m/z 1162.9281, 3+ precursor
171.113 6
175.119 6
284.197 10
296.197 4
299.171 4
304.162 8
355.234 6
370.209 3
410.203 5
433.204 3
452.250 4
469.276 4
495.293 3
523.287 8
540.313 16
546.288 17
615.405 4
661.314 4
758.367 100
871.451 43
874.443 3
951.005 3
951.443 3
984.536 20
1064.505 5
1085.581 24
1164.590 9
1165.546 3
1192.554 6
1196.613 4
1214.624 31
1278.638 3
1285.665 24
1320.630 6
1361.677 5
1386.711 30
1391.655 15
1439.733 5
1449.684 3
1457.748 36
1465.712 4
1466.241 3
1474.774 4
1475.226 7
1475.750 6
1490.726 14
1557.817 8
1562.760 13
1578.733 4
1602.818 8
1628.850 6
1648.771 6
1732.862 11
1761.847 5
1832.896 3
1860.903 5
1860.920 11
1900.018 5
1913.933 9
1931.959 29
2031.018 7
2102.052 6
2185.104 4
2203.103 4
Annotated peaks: y1 +R = 175.119; y2 +E = 304.162; y3 +E = 433.204; y4 +L = 546.288; y5 +D = 661.314; y6 +P = 758.367; y7 +I = 871.451; y8 +L = 984.536; y9 +T = 1085.581; y10 +E = 1214.624; y11 +A = 1285.665; y12 +T = 1386.711; y13 +A = 1457.748; b2 +AV = 171.113; b3 +I = 284.197; b4 +A = 355.234; b5 +N = 469.276; b6 +A = 540.313; b14 = 1361.677; b16 +QL = 1602.818; y10-H2O = 1196.613; y13-H2O = 1439.733; y27-NH3^2+ = 1465.712; b5-NH3 = 452.250; b6-NH3 = 523.287; b19-NH3 = 1913.933; b22-NH3 = 2185.104; int. IAN = 299.171; int. QQL = 370.209
Assignment: AVIANAPSSDAHVQQLEQAVATAETLIPDLEER (very high, 99%)
PTMs: none
Chemical formula: C149H244N42O54
Error: -0.4 ppm
Cleavages seen: 20 of 32
From protein: Nuclear anchorage protein 1 (anc-1, Q9N4M4)

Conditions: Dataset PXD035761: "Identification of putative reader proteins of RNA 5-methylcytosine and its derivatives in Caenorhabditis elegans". organism=Caenorhabditis elegans. Sample conditions: material: whole worm lysate, RNA bait pulldown; time: gravid adult; medium: NGM plates with E. coli HB101. Digestion of the proteins employed trypsin. Instrument | Q Exactive. The peak lists were processed by MaxQuant, which moves fragments of known charge to their 1+ m/z.